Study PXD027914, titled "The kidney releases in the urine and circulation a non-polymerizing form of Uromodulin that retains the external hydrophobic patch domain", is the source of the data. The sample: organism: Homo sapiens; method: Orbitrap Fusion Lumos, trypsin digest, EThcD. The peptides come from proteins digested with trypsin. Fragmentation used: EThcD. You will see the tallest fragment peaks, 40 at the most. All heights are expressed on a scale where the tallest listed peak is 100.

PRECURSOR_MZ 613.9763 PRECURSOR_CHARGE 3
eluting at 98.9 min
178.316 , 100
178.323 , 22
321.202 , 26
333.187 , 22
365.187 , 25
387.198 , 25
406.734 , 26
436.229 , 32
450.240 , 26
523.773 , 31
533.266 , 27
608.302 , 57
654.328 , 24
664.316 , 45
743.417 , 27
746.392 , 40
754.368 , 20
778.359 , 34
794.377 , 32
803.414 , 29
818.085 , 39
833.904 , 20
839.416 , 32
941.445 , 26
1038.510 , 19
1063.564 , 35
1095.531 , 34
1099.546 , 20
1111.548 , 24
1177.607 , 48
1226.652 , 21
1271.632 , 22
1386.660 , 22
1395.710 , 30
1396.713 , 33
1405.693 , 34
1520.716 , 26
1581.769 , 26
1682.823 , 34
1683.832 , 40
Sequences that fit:
  FRDNPVGIFNFAEGTR (confidence 99%)
Formula: C83H122N24O24; Explained intensity: 70%; Bonds covered: 12 of 15; Residues whose order the peaks leave open: F1-R2, N4-V6
Fragment ions:
- y3, 333.19
- y5, 533.27
- y7, 794.38
- y8, 941.45
- y10, 1111.55
- z6, 664.32
- z7, 778.36
- z9, 1038.51
- z10, 1095.53
- z13, 1405.69
- z14, 1520.72
- b6++, 365.19
- b8++, 450.24
- b9++, 523.77
- b11++, 654.33
- b13++, 754.37
- c2, 321.20
- c3, 436.23
- c6, 746.39
- c7, 803.41
- c9, 1063.56
- c10, 1177.61
- c12, 1395.71
- c14, 1581.77
- c15, 1682.82
- parent-NH3+++, 608.30
- c12 13C, 1396.71
- c15 13C, 1683.83